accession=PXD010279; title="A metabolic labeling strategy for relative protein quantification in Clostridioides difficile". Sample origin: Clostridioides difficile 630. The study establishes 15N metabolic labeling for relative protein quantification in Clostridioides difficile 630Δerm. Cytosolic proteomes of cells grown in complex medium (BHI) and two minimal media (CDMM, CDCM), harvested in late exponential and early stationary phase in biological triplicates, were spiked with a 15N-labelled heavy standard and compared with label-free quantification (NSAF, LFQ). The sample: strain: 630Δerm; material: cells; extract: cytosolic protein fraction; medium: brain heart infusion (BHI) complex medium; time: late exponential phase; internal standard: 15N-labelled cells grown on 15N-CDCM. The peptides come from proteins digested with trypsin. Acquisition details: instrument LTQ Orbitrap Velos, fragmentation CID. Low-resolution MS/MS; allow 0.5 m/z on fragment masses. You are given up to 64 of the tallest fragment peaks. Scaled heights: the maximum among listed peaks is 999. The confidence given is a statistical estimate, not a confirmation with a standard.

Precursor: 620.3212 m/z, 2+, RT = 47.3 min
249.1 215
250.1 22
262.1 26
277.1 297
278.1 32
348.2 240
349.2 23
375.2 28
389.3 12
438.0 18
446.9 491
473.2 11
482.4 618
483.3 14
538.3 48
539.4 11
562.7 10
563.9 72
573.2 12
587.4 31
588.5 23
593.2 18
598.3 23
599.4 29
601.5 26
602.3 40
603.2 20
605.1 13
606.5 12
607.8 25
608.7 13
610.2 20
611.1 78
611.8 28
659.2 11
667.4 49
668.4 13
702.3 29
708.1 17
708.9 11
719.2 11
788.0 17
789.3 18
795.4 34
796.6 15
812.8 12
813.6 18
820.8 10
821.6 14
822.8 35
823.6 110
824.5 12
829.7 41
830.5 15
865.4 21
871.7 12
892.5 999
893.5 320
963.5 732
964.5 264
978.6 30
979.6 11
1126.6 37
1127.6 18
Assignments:
262.1 y2
375.2 y3
538.3 y4
667.4 y5
795.4 y6
892.5 y7
446.9 y7^2
963.5 y8
482.4 y8^2
1126.6 y9
563.9 y9^2
277.1 b2
348.2 b3
702.3 b6
865.4 b7
978.6 b8
249.1 a2
539.4 y4 isotope
668.4 y5 isotope
796.6 y6 isotope
893.5 y7 isotope
964.5 y8 isotope
979.6 b8 isotope
1127.6 y9 isotope
Best match: IYAPQEYLSR - 85% or LYAPQEYLSR - 15%
I/L variants: identical fragment masses.
Elemental formula: C57H86N14O17
Precursor error: -1.4 ppm
Share of listed intensity explained: 83%
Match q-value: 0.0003
Protein: Tetracycline resistance protein Tn5397 (tetM, Q188V1)
Position in protein: 544-553
Observed mass: 1238.628 Da
Order not shown by the fragments: S9-R10